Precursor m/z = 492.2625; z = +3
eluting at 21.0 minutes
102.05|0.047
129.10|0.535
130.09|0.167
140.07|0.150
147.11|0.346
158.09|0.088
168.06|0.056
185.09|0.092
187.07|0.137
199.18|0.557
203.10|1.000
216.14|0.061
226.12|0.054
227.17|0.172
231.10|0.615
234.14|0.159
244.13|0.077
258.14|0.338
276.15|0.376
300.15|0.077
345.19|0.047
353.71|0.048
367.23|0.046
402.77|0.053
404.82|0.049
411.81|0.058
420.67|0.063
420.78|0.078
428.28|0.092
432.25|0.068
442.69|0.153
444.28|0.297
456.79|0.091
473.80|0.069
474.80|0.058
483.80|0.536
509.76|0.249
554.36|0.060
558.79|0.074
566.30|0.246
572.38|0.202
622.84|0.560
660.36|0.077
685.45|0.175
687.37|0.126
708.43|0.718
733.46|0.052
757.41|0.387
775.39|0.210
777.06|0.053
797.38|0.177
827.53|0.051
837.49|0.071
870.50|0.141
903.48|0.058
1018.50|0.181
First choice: TELLDKDEVERK, 98%
PTMs: none | Monoisotopic mass: 1473.7675 Da | Precursor mass error: -1.2 ppm | Matched intensity: 42% | Bond coverage: 9 of 11 | Protein: Eukaryotic initiation factor 4F subunit p150 (TIF4631, P39935) | Location: 598-609 | Organism: Saccharomyces cerevisiae
Identified fragments: 102.05 imm(E), 129.10 y1-H2O, 130.09 y1-NH3, 147.11 y1, 203.10 a2, 231.10 b2, 432.25 y3, 509.76 y8^2+, 566.30 y9^2+, 622.84 y10^2+, 660.36 y5, 687.37 y11^2+, 775.39 y6, 903.48 y7, 1018.50 y8
Likely also present: EGIIKPISK [z=2] - 187.07 b2, 234.14 y2, 300.15 b3, 444.28 y4, 572.38 y5, 685.45 y6

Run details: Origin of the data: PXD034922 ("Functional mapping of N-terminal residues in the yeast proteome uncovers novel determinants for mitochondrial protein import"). Derived from Saccharomyces cerevisiae. Experimental condition: strain: BY4741; material: cells; genotype: NAT3-protein A tagged; treatment: bait Nat3p (NatB); extract: IgG affinity purification of translating ribosomes (sel-TRAP). The sample was digested using trypsin. How were the spectra acquired? On Q Exactive, using HCD.